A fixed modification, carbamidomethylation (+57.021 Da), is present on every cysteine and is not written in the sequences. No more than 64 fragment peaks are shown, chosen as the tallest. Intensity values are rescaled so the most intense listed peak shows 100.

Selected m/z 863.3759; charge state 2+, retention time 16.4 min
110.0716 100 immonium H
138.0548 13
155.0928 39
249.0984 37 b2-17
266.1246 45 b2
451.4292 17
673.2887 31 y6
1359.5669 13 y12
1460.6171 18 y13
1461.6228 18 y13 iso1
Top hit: HQTVEQNTDGRNPDD [60%]
Observed mass: 1724.737 Da

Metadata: The analysed material came from Equus caballus. Recorded for this sample: material: synovial fluid; extract: native (no depletion). Proteolytic enzyme: trypsin. Instrument: Q Exactive.